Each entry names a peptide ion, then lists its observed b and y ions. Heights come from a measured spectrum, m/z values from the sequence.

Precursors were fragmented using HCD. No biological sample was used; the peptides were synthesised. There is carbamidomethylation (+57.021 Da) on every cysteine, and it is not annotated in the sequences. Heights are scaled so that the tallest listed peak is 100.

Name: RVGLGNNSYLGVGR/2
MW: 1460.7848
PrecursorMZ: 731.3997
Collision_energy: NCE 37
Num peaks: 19
175.119 100 y1
232.140 30 y2
388.230 31 y4
399.714 15 b8^2
501.314 11 y5
664.378 13 y6
711.390 11 b7
751.410 16 y7
798.422 59 b8
865.453 30 y8
961.485 62 b9
979.496 12 y9
1036.517 62 y10
1074.569 35 b10
1131.591 77 b11
1149.601 11 y11
1206.623 70 y12
1287.680 17 b13
1305.691 71 y13

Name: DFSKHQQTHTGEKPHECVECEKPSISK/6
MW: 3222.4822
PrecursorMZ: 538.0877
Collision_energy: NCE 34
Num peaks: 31
147.113 29 y1
234.145 42 y2
263.103 13 b2
266.160 25 y5^2
330.208 7 y6^2
347.229 10 y3
434.261 11 y4
474.745 16 y8^2
478.230 3 b4
531.314 100 y5
539.266 6 y9^2
541.262 12 b14^3
555.260 12 b9^2
567.264 9 y14^3
588.800 4 y10^2
609.962 6 y15^3
615.289 4 b5
629.963 4 b16^3
659.409 10 y6
668.815 6 y11^2
671.984 21 y17^3
683.306 23 b17^3
705.666 13 y18^3
716.329 18 b18^3
733.337 15 y12^2
759.343 19 b19^3
850.393 15 y14^2
855.701 5 b21^3
948.482 6 y8
1007.472 6 y17^2
1077.525 6 y9

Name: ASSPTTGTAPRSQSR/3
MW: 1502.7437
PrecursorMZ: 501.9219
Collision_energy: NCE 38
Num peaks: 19
159.076 10 b2
175.119 10 y1
262.151 2 y2
343.161 1 b4
365.701 6 y6^2
390.210 2 y3
401.220 6 y7^2
451.744 11 y8^2
477.242 4 y4
480.254 46 y9^2
514.262 1 b11^2
530.778 87 y10^2
581.302 100 y11^2
621.807 5 b13^2
629.829 82 y12^2
673.345 26 y13^2
716.861 10 y14^2
730.395 2 y6
959.502 2 y9

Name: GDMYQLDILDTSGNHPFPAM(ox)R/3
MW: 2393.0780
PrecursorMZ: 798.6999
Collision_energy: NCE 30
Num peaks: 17
175.119 27 y1
304.096 51 b3
467.159 11 b4
490.244 49 y4
595.218 8 b5
615.788 27 y11^2
637.313 23 y5
673.301 35 y12^2
729.843 83 y13^2
734.365 90 y6
786.385 47 y14^2
823.329 7 b7
843.899 100 y15^2
871.424 13 y7
900.441 98 y16^2
964.470 47 y17^2
1046.002 13 y18^2

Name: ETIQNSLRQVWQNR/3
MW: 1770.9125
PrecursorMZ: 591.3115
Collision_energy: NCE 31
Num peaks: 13
175.119 4 y1
231.098 6 b2
417.220 6 y3
493.768 8 y7^2
550.310 9 y8^2
593.826 27 y9^2
603.300 22 y4
650.847 84 y10^2
702.368 4 y5
714.876 100 y11^2
771.418 51 y12^2
821.942 8 y13^2
830.427 4 y6

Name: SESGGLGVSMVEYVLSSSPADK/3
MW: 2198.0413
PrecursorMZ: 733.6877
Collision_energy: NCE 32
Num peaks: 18
147.113 30 y1
217.082 51 b2
262.140 8 y2
304.114 10 b3
430.230 54 y4
517.262 11 y5
604.294 16 y6
687.331 17 b8
691.326 95 y7
804.410 100 y8
806.400 7 y15^2
903.478 26 y9
905.403 12 b10
1004.472 10 b11
1066.542 11 y10
1133.514 35 b12
1195.584 16 y11
1296.578 7 b13

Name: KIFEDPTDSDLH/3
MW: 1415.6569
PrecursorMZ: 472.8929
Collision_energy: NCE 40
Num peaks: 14
156.077 100 y1
242.186 5 b2
269.161 27 y2
344.151 1 y6^2
384.188 5 y3
389.255 4 b3
392.677 1 y7^2
471.220 10 y4
518.297 5 b4
586.247 13 y5
633.324 22 b5
687.294 5 y6
730.377 1 b6
784.347 1 y7

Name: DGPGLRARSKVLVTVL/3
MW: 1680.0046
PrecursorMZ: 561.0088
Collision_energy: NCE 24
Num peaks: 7
132.102 100 y1
231.170 23 y2
440.214 10 b5
625.870 8 b12^2
675.404 49 b13^2
725.928 66 b14^2
775.462 87 b15^2

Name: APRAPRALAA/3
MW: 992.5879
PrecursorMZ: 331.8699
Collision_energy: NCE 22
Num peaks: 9
161.092 4 y2
325.198 2 b3
360.717 4 b7^2
396.235 1 b4
413.256 1 y8^2
417.259 47 b8^2
452.777 100 b9^2
461.783 8 y9^2
833.510 1 b8

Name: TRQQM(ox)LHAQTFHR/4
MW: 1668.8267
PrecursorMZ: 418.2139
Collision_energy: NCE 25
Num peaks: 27
156.593 12 y2^2
175.119 19 y1
230.122 6 y5^3
230.127 6 y3^2
257.640 6 b4^2
258.156 3 b2
280.651 4 y4^2
299.488 5 y7^3
312.178 100 y2
331.158 17 b5^2
380.198 16 y6^2
386.215 3 b3
448.728 59 y7^2
456.229 6 b7^2
459.246 32 y3
505.270 27 y8^2
514.273 16 b4
523.600 5 y12^3
555.777 39 b9^2
560.294 18 y4
578.788 13 y9^2
606.301 38 b10^2
661.309 4 b5
679.835 3 b11^2
688.353 6 y5
759.390 10 y6
774.393 4 b6

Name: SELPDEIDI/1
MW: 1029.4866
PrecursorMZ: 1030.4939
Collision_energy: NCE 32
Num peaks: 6
217.082 100 b2
247.129 16 y2
330.166 29 b3
427.219 84 b4
671.288 46 b6
701.335 86 y6